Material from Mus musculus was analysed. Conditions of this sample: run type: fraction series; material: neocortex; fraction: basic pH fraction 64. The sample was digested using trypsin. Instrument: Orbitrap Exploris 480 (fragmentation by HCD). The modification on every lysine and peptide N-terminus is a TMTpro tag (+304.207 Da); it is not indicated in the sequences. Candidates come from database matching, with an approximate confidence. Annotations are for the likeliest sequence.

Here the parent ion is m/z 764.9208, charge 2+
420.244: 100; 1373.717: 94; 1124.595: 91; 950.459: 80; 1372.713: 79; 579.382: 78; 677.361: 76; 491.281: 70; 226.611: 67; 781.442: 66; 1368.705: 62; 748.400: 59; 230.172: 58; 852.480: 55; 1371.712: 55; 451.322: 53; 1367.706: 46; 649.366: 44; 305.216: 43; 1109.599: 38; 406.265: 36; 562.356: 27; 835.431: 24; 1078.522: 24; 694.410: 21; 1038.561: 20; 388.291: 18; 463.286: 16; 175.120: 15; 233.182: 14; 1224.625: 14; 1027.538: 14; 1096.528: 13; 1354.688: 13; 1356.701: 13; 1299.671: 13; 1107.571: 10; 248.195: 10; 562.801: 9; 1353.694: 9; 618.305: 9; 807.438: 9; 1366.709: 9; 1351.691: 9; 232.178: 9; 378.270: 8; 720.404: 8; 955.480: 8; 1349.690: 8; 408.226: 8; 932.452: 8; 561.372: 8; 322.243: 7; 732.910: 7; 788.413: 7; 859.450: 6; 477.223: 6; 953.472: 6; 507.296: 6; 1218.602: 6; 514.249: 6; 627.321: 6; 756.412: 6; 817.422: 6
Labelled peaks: y1 at 451.32, y2 at 579.38, y3 at 694.41, y4 at 781.44, y5 at 852.48, y6 at 1038.56, y7 at 1109.60, b1 at 420.24, b2 at 491.28, b3 at 677.36, b4 at 748.40, b5 at 835.43, b6 at 950.46, b7 at 1078.52, y2-H2O at 561.37, y2-NH3 at 562.36, b5-H2O at 817.42, b6-H2O at 932.45, a2 at 463.29, a3 at 649.37, a4 at 720.40, a5 at 807.44, prec-NH3++ at 756.41, intact tag at 305.22
First choice: DAWASDQK
Assignment confidence: confident, 99%
Modifications: only the fixed ones; Chemical formula: C55[13C]14H107N13[15N]4O21; Monoisotopic mass: 1527.8179 Da; Precursor error: +6.0 ppm; Intensity explained: 51%; Bond coverage: 7 of 7; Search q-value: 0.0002; Protein: VPS35 endosomal protein-sorting factor-like (Vps35l, Q8BWQ6); Position in protein: 197-204; Neutral mass: 1527.827 Da; Order taken from the database: none
Probable co-eluting peptide: TPPAAAVSPMQR, 2+, precursor 765.43. Ions: y1 at 175.12, y5 at 618.31, y7 at 788.41, y8 at 859.45, y10 at 1027.54, y11 at 1124.60